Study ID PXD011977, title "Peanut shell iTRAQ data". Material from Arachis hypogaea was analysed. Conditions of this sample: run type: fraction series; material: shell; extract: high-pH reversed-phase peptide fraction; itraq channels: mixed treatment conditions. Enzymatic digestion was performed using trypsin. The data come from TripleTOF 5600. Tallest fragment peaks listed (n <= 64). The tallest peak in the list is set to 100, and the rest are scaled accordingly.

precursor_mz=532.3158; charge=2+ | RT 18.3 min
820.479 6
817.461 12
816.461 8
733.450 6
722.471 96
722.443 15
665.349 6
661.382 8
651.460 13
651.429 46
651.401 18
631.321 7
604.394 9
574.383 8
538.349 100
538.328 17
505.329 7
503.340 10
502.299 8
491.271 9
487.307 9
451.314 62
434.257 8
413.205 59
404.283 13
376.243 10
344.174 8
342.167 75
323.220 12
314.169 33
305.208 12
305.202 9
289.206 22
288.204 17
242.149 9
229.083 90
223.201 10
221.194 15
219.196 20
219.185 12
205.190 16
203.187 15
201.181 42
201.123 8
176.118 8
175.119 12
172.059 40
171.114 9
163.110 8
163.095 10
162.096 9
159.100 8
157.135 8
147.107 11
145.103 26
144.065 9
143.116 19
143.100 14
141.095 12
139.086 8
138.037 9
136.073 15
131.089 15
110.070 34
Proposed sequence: [+42.0106]-EGIASLK[+304.2054] [moderate, 75%]; or [+42.0106]-EGIALSK[+304.2054] [very low, 15%]
The order of two neighbouring residues is in doubt.
Assignments (best match): a1 = 144.07 | b1 = 172.06 | b2 = 229.08 | int(GIA) = 242.15 | a3 = 314.17 | b3 = 342.17 | b4 = 413.21 | y1 = 451.31 | y3 = 651.43 | y4 = 722.47